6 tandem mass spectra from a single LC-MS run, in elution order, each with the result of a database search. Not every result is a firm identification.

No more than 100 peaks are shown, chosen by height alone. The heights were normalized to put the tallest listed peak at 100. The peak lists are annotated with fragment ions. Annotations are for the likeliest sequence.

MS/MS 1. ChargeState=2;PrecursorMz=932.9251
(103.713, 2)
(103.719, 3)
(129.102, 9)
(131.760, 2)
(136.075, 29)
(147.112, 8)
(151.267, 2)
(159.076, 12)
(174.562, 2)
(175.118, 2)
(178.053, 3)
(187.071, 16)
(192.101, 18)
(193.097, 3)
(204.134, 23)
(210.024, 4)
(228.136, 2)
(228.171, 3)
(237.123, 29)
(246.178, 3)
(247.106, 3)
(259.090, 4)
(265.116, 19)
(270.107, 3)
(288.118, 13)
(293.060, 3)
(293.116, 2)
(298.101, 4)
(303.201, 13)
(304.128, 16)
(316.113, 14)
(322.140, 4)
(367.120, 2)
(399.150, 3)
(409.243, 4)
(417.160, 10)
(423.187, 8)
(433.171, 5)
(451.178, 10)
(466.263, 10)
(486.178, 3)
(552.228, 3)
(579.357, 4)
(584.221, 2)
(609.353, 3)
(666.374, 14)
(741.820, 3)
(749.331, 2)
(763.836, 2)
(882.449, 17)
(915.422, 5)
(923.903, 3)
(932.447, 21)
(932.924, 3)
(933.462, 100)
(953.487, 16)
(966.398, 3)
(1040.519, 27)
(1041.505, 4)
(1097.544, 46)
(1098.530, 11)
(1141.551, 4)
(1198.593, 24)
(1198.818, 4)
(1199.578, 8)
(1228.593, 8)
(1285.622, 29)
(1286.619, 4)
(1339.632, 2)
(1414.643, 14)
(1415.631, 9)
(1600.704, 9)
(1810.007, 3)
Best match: unknown
Observed mass: 1863.836 Da

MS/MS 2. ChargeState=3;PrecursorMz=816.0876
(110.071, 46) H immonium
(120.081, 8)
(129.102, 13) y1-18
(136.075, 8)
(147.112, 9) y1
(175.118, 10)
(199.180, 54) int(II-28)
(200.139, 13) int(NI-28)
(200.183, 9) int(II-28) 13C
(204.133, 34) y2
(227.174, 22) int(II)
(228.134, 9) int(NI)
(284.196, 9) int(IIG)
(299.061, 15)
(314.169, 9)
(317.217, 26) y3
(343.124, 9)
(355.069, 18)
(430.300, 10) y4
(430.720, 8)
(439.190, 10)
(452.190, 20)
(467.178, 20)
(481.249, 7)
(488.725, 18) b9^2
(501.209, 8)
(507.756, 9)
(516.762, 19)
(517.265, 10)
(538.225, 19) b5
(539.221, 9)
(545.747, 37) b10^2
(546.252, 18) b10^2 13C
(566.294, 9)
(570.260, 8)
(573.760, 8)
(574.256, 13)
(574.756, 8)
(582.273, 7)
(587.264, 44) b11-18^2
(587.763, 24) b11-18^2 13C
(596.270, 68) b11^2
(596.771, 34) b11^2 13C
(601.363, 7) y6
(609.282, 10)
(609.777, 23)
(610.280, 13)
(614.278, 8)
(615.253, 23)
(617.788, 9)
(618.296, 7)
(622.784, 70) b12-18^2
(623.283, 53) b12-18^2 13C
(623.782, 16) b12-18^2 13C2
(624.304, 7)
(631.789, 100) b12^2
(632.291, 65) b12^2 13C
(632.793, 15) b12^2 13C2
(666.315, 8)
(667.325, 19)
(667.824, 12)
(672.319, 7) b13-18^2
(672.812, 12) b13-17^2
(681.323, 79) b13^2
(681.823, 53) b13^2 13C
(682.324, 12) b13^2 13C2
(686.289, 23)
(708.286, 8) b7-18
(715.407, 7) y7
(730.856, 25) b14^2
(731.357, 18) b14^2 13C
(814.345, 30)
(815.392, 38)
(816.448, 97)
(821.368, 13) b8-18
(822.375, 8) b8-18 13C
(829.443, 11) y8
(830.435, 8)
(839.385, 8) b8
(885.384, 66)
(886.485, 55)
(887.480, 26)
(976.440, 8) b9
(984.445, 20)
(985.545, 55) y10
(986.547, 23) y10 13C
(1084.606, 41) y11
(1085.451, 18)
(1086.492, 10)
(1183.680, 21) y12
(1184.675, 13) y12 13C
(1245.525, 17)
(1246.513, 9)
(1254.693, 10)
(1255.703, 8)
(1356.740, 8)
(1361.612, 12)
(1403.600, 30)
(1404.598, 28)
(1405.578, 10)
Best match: DDVHASTIHNTAVVVGNNGNIIGK isolated at M+1
Match confidence: confident
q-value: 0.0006 | Observed mass: 2445.241 Da (M+1 peak)

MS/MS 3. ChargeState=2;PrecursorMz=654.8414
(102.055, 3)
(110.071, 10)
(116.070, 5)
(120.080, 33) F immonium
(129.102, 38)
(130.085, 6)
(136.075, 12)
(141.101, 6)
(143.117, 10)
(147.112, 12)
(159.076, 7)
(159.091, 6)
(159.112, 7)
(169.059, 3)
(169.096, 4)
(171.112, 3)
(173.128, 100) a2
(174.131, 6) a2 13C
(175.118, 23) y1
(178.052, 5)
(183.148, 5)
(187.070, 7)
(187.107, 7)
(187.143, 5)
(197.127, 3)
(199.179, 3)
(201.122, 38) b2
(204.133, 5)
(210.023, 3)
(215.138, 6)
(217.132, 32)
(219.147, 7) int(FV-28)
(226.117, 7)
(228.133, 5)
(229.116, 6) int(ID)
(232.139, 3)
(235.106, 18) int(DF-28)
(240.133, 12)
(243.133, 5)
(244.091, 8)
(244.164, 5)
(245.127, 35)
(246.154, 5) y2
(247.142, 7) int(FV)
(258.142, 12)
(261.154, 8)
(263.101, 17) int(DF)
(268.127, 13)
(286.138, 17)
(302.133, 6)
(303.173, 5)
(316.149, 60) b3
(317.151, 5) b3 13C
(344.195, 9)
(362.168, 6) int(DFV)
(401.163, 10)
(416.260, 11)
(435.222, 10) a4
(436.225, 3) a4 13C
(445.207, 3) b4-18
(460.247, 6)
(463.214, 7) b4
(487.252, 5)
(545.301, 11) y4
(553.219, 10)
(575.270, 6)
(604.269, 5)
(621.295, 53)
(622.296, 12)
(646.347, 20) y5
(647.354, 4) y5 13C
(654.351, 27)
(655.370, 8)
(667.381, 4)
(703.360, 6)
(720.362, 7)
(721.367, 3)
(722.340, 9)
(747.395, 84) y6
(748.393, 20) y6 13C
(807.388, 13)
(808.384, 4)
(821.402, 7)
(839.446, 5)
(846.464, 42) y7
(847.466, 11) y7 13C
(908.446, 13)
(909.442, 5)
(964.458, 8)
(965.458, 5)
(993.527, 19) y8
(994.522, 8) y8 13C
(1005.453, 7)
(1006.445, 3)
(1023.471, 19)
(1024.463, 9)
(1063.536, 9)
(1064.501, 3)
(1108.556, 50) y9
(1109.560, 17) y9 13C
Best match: SIDFVTTE(cam)IAR
Match confidence: tentative
Observed mass: 1307.668 Da

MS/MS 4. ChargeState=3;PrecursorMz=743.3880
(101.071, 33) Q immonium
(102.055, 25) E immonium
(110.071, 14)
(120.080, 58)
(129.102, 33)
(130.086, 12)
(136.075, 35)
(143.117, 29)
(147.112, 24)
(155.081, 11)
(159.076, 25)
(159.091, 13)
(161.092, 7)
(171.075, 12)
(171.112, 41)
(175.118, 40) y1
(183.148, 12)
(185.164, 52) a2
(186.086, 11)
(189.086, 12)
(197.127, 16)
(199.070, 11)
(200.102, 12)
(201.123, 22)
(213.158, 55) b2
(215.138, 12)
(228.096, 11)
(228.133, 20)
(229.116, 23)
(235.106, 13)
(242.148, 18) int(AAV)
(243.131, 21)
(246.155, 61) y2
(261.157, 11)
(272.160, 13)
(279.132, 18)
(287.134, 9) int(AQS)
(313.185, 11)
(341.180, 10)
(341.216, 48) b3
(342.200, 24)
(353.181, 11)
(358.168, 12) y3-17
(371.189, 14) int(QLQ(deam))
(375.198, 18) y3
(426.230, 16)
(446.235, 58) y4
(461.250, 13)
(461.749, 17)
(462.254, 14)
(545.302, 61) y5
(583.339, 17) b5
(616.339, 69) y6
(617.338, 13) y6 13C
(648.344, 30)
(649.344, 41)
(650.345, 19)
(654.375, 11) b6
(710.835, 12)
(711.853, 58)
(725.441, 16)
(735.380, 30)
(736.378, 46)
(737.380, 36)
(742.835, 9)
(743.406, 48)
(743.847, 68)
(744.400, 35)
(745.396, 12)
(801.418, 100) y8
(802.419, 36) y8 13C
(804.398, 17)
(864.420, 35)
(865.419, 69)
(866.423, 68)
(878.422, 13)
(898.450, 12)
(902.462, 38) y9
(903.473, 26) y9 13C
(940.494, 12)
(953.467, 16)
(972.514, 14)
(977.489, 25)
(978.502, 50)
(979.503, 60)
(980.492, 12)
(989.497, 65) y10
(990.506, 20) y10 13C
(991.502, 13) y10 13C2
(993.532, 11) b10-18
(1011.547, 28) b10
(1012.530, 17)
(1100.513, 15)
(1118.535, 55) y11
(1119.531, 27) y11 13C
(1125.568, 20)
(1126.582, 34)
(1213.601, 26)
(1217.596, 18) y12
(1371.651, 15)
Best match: LVQLQ(deam)AQSAAVESTGQAVAEAR
Match confidence: tentative
Also possible: LVQ(deam)LQAQSAAVESTGQAVAEAR, doubtful
Too few site-determining ions to place the modification firmly.
Observed mass: 2227.142 Da

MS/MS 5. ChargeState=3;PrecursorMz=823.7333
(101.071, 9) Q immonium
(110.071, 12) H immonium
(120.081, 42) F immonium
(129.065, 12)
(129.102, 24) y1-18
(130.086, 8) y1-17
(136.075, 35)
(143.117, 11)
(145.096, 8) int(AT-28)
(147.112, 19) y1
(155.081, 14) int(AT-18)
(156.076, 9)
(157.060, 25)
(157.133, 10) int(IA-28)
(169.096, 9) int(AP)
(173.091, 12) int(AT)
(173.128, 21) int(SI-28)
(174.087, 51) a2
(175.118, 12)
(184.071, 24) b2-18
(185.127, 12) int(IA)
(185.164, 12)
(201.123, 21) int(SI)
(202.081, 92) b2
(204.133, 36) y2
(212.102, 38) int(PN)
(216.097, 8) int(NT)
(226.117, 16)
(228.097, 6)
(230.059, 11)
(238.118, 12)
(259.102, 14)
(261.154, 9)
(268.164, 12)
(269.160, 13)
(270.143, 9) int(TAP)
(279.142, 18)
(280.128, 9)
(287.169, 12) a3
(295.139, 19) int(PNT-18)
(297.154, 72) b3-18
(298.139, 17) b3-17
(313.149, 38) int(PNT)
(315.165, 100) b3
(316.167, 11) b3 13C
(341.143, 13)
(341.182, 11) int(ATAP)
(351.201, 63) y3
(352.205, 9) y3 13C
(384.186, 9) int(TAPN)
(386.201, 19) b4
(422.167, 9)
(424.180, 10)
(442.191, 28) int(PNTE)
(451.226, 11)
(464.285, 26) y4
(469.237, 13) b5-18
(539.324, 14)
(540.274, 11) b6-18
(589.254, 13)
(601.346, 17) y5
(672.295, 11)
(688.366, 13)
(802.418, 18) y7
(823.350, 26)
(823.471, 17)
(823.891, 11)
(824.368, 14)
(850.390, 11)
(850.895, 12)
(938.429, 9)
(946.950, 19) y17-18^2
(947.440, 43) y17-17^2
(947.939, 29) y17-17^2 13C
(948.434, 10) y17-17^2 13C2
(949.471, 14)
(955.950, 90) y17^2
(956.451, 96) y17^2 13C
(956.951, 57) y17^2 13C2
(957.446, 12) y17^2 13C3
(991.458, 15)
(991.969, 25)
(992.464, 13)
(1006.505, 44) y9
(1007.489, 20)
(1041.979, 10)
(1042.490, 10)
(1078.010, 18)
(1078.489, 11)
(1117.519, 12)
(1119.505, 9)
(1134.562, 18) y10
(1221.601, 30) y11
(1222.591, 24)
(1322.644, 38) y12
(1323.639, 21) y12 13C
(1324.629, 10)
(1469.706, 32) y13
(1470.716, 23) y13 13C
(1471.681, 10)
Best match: NSIATAPNTEFTSQGFNSHLFGK isolated at M+1
Match confidence: confident
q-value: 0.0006 | Observed mass: 2468.178 Da (M+1 peak)

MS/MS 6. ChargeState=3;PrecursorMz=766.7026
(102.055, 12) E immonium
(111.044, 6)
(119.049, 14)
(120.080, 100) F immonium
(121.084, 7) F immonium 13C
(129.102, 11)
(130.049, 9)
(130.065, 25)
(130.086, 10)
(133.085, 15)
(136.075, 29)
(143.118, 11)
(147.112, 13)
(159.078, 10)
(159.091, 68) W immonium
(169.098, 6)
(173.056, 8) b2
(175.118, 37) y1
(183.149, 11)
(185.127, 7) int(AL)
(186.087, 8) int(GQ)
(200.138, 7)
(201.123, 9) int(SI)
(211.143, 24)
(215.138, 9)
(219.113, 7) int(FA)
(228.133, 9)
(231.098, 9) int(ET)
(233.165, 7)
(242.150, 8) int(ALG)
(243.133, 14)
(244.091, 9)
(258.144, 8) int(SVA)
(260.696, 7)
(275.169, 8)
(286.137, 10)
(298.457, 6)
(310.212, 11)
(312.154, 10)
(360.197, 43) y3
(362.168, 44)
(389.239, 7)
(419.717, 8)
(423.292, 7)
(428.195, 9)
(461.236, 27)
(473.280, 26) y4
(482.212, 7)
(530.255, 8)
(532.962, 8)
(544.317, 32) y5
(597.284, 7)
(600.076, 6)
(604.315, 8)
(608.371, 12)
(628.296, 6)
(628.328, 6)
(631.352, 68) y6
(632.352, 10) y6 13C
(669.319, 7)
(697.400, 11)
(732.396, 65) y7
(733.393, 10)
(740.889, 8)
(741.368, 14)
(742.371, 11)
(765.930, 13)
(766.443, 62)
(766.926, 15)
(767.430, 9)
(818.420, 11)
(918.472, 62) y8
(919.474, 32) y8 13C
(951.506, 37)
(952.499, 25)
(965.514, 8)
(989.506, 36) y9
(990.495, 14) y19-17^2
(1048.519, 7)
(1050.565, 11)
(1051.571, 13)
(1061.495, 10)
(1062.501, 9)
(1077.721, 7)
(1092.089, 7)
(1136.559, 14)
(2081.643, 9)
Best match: GN(deam)ETSTNSVASIFAWTSALGQR
Match confidence: leaning
Also possible: GNETSTN(deam)SVASIFAWTSALGQR, doubtful
Observed mass: 2297.086 Da

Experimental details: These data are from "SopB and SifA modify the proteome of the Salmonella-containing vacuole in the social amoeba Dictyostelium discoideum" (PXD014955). Species in the dataset: Dictyostelium discoideum and Salmonella enterica subsp. enterica serovar Typhimurium str. 14028S. Conditions of this sample: fraction: gel slice 6. Digested with trypsin. Instrument: Q Exactive (fragmentation by HCD).